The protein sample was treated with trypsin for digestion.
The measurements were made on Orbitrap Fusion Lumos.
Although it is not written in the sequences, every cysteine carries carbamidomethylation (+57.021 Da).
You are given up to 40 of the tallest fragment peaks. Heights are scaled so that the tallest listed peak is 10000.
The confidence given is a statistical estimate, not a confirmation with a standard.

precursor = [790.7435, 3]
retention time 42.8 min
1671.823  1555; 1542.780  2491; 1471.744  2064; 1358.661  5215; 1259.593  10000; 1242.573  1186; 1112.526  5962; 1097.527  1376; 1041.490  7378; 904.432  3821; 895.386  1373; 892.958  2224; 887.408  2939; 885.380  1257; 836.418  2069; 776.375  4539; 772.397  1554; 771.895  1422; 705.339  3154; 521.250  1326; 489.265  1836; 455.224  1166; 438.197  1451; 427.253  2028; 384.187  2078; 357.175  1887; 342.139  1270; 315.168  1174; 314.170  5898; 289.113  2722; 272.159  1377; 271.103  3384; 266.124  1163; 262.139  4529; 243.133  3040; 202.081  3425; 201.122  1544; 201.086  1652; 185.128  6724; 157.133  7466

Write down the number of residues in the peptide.
Length: 22 residues.

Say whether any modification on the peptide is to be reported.
No, none to report.

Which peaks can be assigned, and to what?
157.133 a2
185.128 b2
201.086 int EA
201.122 int SL
202.081 int SN
243.133 int LE
262.139 y2
266.124 int HQ
271.103 int SNS-18
272.159 b3
289.113 int SNS
314.170 int LEA
357.175 int ENI
427.253 int LLEA
455.224 b5-18
489.265 y4
521.250 y9(2+)
705.339 y6
771.895 y14(2+)
772.397 y14(2+) iso1
776.375 y7
836.418 y15(2+)
887.408 y8-17
892.958 y16(2+)
904.432 y8
1041.490 y9
1112.526 y10
1242.573 y11-17
1259.593 y11
1358.661 y12
1471.744 y13
1542.780 y14
1671.823 y15

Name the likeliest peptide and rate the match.
LASNSLLEALVFAHQASENIDK (99%)

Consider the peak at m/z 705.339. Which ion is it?
m/z 705.339 is identified as y6, representing the last 6 residues (SENIDK), charge 1+.

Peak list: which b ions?
b2 and b3.